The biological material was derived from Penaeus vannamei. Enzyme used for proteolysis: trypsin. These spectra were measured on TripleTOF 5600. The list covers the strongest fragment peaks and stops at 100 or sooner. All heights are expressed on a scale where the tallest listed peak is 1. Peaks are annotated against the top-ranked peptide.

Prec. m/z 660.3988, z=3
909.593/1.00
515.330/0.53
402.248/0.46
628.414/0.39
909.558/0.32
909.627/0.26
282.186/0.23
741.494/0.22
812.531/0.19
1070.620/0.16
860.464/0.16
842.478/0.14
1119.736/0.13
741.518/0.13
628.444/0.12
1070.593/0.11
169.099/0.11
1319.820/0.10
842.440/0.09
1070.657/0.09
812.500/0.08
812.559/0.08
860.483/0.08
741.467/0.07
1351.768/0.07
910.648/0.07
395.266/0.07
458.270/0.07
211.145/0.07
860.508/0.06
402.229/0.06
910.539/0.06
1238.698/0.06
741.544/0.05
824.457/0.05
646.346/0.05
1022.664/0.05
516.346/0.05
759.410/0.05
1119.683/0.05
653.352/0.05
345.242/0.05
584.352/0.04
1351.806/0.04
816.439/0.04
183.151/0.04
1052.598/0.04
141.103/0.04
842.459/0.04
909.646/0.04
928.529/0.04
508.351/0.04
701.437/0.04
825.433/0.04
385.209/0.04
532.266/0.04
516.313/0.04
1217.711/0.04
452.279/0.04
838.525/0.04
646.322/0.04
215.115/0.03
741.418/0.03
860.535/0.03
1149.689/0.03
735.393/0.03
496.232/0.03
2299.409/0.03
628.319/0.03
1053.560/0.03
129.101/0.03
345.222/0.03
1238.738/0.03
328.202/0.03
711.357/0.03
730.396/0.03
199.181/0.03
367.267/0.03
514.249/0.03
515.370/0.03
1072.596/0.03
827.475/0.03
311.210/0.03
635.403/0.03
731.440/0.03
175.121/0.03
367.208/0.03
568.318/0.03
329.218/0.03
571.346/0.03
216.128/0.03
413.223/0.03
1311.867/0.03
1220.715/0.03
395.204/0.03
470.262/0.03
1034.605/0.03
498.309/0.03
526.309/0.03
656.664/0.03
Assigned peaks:
mz,ion
175.121,y1 +R
345.222,y3 +LG
402.248,y4 +G
515.330,y5 +I
628.414,y6 +I
741.494,y7 +L
812.531,y8 +A
909.593,y9 +P
1022.664,y10 +L
1119.736,y11 +P
329.218,b3 +SKI
646.346,b6 +EST
759.410,b7 +L
860.464,b8 +T
1070.620,b10 +PL
1238.698,b12 +PA
1351.768,b13 +L
215.115,y2-17
328.202,y3-17
498.309,y5-17
311.210,b3-18
628.319,b6-18
741.418,b7-18
842.459,b8-18
470.262,b9-18^2
1052.598,b10-18
183.151,int. PL-28
211.145,int. PL
395.266,int. LPAL
508.351,int. PALII
Proposed peptide: SKIESTLTPLPALIIGLGR
Match probability: 0.99
Modified residues: none
Elemental formula: C90H159N23O26
Calculated monoisotopic mass: 1978.1827 Da
Mass error: -4.1 ppm
Share of listed intensity explained: 50%
Bonds covered: 13 of 18
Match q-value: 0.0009
Stretches of unproven order: S1-I3, E4-T6, L17-G18